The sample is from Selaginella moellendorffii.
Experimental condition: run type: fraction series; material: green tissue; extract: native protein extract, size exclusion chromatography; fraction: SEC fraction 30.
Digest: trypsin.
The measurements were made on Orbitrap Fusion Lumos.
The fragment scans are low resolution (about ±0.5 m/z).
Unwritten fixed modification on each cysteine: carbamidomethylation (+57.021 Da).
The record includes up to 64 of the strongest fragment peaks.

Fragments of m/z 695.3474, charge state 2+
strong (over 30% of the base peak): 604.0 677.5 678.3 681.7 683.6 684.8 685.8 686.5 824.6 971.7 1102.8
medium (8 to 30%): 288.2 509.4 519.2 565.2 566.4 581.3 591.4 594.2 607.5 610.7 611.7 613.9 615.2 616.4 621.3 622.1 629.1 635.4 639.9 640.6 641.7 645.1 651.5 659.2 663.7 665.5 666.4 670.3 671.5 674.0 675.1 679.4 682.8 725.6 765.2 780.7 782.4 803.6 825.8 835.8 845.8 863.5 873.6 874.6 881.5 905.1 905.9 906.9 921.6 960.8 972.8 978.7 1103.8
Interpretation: TWMFVDTPPPKA
Est. probability: 99%
Close rivals: none in contention
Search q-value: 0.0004; Observed mass: 1388.680 Da
Identified fragments: 288.2 is b2; 509.4 is y5; 566.4 is b4; 610.7 is y6; 611.7 is y6 iso1; 645.1 is y11(2+); 665.5 is b5; 686.5 is parent-H2O(2+); 725.6 is y7; 824.6 is y8; 825.8 is y8 iso1; 863.5 is b7-H2O; 881.5 is b7; 971.7 is y9; 972.8 is y9 iso1; 978.7 is b8; 1102.8 is y10; 1103.8 is y10 iso1